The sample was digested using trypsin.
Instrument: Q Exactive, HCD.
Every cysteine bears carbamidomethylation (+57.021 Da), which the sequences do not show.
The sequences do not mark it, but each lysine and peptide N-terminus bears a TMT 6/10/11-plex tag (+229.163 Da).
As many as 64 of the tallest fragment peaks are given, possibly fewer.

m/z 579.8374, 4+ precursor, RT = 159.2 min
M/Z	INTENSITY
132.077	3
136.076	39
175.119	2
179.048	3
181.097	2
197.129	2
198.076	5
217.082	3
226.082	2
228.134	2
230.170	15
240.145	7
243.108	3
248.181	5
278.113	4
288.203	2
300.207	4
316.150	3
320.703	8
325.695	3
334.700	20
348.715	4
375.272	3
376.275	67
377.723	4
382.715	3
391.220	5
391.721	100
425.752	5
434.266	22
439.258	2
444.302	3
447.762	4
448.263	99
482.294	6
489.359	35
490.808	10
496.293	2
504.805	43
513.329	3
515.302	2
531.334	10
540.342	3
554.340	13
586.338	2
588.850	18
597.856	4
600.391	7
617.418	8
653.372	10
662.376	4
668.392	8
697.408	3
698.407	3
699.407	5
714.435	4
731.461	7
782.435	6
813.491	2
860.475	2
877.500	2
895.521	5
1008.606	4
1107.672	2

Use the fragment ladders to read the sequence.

The precursor is at m/z 579.8374, its charge is 4+, and its neutral mass is 2315.320 Da.

The y series goes from the C-terminus, and its starting value is water plus a proton (19.018):
y1 376.275: +357.257 = K(+229.16)
y2 489.359: +113.084 = L/I
y3 617.418: +128.059 = Q
y4 731.461: +114.043 = N
How far from the last y ion to MH+? 1584.87 = an unread stretch

From the N-terminus, the b series, with one proton (1.007) as its origin:
b2 444.302: +443.295 = a gap that may be L/I + T, after taking off the terminal +229.16 (this step gives no order)
b3 531.334: +87.032 = S
b4 668.392: +137.058 = H
b5 782.435: +114.043 = N
b6 895.521: +113.086 = L/I
b7 1008.606: +113.085 = L/I
b8 1107.672: +99.066 = V

b 1107.672 plus y 731.461 differs from the neutral mass plus two protons by 478.20 = an unread stretch

Partial sequence: <gap 443.295>SHNLLV<gap 478.20>NQLK. L stands for leucine or isoleucine, which have the same mass.

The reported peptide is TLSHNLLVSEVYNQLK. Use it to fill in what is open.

The gap of 443.295 is (tmt)-TL, calculated 443.295.
The gap of 478.20 is SEVY, calculated 478.206.
Its calculated mass is 2315.325 Da, and the precursor gives 2315.320.

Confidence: 99%
Annotated peaks:
391.72 → b5++
448.26 → b6++
376.28 → y1
504.81 → b7++
136.08 → immonium Y
489.36 → y2
334.70 → b4++
588.85 → b9-H2O++
230.17 → tag ion
554.34 → b8++
653.37 → b10-H2O++
531.33 → b3
617.42 → y3
668.39 → b4
600.39 → y3-NH3
731.46 → y4
782.44 → b5
895.52 → b6
447.76 → y5++
1008.61 → b7
278.11 → YN internal
662.38 → b10++
597.86 → b9++
714.44 → y4-NH3
243.11 → NQ internal
316.15 → VSE internal
444.30 → b2
325.70 → b4-H2O++
217.08 → SE internal
382.72 → b5-H2O++
228.13 → NL internal
496.29 → b7-NH3++
439.26 → b6-H2O++
1107.67 → b8